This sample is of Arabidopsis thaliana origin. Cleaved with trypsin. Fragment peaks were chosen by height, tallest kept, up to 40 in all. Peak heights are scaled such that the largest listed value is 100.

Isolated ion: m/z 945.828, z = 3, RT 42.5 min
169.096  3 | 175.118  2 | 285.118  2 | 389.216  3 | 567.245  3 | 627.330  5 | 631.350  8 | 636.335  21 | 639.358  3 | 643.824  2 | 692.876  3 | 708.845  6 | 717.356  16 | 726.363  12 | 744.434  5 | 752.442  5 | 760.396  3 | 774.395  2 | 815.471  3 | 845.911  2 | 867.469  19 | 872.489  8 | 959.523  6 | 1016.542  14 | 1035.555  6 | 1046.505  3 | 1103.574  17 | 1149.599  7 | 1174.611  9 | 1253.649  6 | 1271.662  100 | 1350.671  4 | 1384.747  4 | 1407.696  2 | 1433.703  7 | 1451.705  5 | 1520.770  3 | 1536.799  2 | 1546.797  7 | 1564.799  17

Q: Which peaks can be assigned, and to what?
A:
* 169.096 = internal PA
* 175.118 = y1
* 389.216 = b3
* 627.330 = y13-H2O 2+
* 631.350 = y5
* 636.335 = y13 2+
* 639.358 = b5
* 692.876 = y14 2+
* 717.356 = b13-H2O 2+
* 726.363 = b13 2+
* 744.434 = y6
* 752.442 = b6
* 774.395 = b14-NH3 2+
* 815.471 = y7
* 867.469 = b7
* 872.489 = y8
* 959.523 = y9
* 1016.542 = y10
* 1035.555 = b9
* 1103.574 = y11
* 1149.599 = b10
* 1174.611 = y12
* 1253.649 = y13-H2O
* 1271.662 = y13
* 1350.671 = b12
* 1384.747 = y14
* 1433.703 = b13-H2O
* 1536.799 = a14
* 1546.797 = b14-H2O
* 1564.799 = b14

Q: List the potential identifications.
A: FLQLHLDPANSNTLPASGSGAITQNLR
Confidence in the match: firm, 99%

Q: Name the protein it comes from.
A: AP-1 complex subunit gamma (AT9943_LOCUS2080, A0A7G2DXS1), residues 814 to 840 (other genes whose proteins hold it: 2).